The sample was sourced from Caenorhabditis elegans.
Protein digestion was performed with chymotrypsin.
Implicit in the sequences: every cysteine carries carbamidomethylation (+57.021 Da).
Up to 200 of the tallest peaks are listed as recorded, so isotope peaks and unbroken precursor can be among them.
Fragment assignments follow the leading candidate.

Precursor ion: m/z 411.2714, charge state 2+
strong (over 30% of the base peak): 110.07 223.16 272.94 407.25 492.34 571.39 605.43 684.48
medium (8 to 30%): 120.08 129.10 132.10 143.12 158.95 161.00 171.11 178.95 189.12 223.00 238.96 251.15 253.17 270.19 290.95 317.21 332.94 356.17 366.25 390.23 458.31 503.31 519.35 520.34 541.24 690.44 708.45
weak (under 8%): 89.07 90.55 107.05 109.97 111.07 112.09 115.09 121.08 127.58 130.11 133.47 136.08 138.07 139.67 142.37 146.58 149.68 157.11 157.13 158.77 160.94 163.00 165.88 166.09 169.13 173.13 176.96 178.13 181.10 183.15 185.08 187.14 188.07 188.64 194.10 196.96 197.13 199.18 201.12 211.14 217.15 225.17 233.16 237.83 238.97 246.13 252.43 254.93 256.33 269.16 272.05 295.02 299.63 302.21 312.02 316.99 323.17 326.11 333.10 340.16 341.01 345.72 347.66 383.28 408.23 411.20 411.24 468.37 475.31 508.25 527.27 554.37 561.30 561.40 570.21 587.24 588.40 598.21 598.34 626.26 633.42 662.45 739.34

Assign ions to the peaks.
132.10,y(1)
189.12,y(2)
302.21,y(3)
571.39,y(5)
684.48,y(6)
251.15,b(2)
407.25,b(3)
520.34,b(4)
633.42,b(5)
317.21,b(5)++
690.44,b(6)
345.72,b(6)++
171.11,y(2)-H2O
554.37,y(5)-NH3
390.23,b(3)-NH3
503.31,b(4)-NH3
223.16,a(2)
492.34,a(4)
605.43,a(5)
662.45,a(6)
383.28,int(IRI)
110.07,H immonium
112.09,R-NH3 immonium
111.07,H immonium isotope

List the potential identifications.
HIRIIGL, probability 0.85; IRHIIGL, probability 0.10
More than one sequence is compatible with the scan.